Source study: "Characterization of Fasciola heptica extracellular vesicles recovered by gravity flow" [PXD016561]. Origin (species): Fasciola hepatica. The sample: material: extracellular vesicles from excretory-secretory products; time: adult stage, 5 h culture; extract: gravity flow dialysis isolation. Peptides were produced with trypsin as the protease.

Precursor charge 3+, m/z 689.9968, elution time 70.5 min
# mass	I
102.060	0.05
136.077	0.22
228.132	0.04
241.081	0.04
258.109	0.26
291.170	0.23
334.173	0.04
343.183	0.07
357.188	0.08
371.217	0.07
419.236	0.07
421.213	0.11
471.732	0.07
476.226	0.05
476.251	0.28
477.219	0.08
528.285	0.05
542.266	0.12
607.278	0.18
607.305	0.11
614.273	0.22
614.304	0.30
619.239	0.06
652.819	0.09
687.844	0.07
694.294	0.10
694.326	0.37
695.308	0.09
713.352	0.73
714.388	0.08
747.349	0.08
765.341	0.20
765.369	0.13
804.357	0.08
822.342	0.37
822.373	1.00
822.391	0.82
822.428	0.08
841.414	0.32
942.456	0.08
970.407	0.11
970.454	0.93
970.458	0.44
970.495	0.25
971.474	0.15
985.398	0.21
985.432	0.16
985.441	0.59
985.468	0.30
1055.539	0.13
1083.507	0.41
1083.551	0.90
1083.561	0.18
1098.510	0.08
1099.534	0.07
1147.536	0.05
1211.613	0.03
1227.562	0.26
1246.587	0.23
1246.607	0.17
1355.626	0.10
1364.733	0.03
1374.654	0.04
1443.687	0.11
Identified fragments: immonium Y = 136.077 | int(QE) = 258.109 | y3 = 291.170 | b6²⁺ = 357.188 | b7²⁺ = 421.213 | y5 = 476.251 | b8-NH3²⁺ = 477.219 | b9²⁺ = 542.266 | y6 = 607.278 | b12²⁺ = 687.844 | y7 = 694.326 | b6 = 713.352 | y8-H2O = 747.349 | y8 = 765.369 | y9-H2O = 804.357 | y9 = 822.373 | b7 = 841.414 | b8 = 970.458 | y10 = 985.441 | b9 = 1083.551 | y11 = 1098.510 | y12 = 1227.562 | b10 = 1246.607 | y13 = 1355.626 | b12 = 1374.654 | b13-H2O = 1443.687
Ranking:
* RVDQDVQELYGASMGQSGK [near certain, 99%]
Molecular formula: C85H138N26O32S | Theoretical neutral mass: 2066.9691 Da | Precursor mass error: -0.3 ppm | Intensity explained: 52% | Bond coverage: 10 of 18 | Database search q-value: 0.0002 | Source protein: Annexin (D915_002889, A0A4E0RFB1) | Organism: Fasciola hepatica | Precursor neutral mass: 2066.969 Da | Order not fixed by the main ion series: R1-V6, G15-Q16, S17-K19